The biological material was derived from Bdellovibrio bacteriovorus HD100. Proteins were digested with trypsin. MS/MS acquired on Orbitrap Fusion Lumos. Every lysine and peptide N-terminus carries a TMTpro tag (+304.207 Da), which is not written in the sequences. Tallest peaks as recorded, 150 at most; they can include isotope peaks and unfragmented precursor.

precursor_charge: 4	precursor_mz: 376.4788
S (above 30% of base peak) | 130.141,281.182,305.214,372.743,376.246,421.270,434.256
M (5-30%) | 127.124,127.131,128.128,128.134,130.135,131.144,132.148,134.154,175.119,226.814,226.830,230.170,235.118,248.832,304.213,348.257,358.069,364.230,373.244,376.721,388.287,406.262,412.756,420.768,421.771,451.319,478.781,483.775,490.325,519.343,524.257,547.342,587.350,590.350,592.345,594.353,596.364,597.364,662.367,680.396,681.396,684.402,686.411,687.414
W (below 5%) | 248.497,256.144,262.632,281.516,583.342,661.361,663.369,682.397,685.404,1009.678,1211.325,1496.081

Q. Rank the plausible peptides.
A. ELDPHKR
Confidence: almost certain
Next best: -

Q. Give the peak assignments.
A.
434.256: b(1)
421.270: y(4)++
372.743: y(3)++
305.214: tag ion
130.141: reporter ion
281.182: y(4)+++
127.131: reporter ion
662.367: b(3)
547.342: b(2)
304.213: y(2)++
128.128: reporter ion
132.148: reporter ion
175.119: y(1)
134.154: reporter ion
130.135: reporter ion
127.124: reporter ion
128.134: reporter ion
131.144: reporter ion
421.771: y(4)++ isotope
406.262: a(1)
373.244: y(3)++ isotope
248.832: y(3)+++
478.781: y(5)++
364.230: y(3)-NH3++
412.756: y(4)-NH3++
235.118: internal-PH
519.343: a(2)
281.516: y(4)+++ isotope
663.369: b(3) isotope

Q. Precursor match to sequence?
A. The theoretical m/z is 376.4788, which gives an error of -0.1 ppm.